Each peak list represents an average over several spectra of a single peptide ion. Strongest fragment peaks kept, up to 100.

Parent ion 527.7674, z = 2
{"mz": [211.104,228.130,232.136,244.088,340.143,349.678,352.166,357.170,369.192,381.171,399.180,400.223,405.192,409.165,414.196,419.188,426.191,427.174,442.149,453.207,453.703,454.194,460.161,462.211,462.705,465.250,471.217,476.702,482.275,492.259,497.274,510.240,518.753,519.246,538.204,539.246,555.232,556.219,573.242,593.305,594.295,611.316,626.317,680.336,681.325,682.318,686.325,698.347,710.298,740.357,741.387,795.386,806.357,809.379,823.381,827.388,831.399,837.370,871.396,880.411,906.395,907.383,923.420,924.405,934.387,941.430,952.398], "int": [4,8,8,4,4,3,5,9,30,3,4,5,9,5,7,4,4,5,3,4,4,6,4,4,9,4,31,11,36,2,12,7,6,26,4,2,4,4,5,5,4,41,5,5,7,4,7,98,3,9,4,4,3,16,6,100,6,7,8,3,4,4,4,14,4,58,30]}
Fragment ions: y2 = 232.136; y3 = 369.192; y4 = 482.275; y5 = 611.316; y6 = 698.347; y6(2+) = 349.678; y7 = 827.388; y7(2+) = 414.196; y8 = 941.430; y8(2+) = 471.217; b2 = 228.130; b3 = 357.170; b5 = 573.242; b6 = 686.325; b7 = 823.381; b8 = 880.411; y3-17 = 352.166; y4-17 = 465.250; y5-18 = 593.305; y5-17 = 594.295; y6-18 = 680.336; y6-17 = 681.325; y7-18 = 809.379; y7-18(2+) = 405.192; y8-18 = 923.420; y8-17 = 924.405; y8-18(2+) = 462.211; y8-17(2+) = 462.705; b2-17 = 211.104; b3-17 = 340.143; b4-18 = 426.191; b4-17 = 427.174; b5-18 = 555.232; b5-17 = 556.219; b7-17 = 806.357; a7 = 795.386; parent-18(2+) = 518.753; parent-17(2+) = 519.246; int NE = 244.088; int NESE = 460.161; y6-17+i = 682.318
Candidate peptides:
1) LNESELHGR (99%)
Mods: none
Elemental formula: C43H71N15O16
Theoretical neutral mass: 1053.5203 Da
Cleavages seen: 8 of 8

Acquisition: Taxon: Zea mays. Fragmentation method: CID.